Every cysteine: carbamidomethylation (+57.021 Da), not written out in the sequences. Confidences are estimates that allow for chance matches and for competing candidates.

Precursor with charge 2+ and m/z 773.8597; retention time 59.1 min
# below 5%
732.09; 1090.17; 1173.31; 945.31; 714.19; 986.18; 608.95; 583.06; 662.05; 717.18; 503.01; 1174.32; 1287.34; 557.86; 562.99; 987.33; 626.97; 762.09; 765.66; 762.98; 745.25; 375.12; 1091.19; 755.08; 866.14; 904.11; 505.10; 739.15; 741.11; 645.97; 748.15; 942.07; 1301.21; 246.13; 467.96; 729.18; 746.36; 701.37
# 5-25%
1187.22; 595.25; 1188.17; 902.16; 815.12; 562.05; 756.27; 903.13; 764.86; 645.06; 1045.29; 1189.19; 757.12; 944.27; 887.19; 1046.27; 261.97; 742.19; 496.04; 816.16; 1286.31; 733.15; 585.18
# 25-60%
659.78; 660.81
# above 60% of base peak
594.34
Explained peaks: 246.13: y2 +VK | 815.12: y7 | 902.16: y8 +S | 1090.17: y10 +GM | 1187.22: y11 +P | 594.34: y11++ | 659.78: y12++ +M | 717.18: y13++ +D | 645.06: b6 | 732.09: b7 +S | 496.04: b5-H2O | 626.97: b6-H2O | 714.19: b7-H2O | 1045.29: a10 | 764.86: prec-H2O++ | 645.97: b6 M+1 | 816.16: y7 M+1 | 903.13: y8 M+1 | 1091.19: y10 M+1 | 1188.17: y11 M+1
Interpretation: IDMPGMSPEDLDVK
Match probability: 0.99
Mods: none | Molecular formula: C65H107N15O24S2 | Calculated mass: 1545.7055 Da | Bond coverage: 7 of 13 | Precursor neutral mass: 1545.705 Da | Order not fixed by the main ion series: G5-M6, P8-D12, V13-K14

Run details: Protease: trypsin. The technique used to fragment the peptides was CID. Fragment m/z values are accurate only to about 0.5.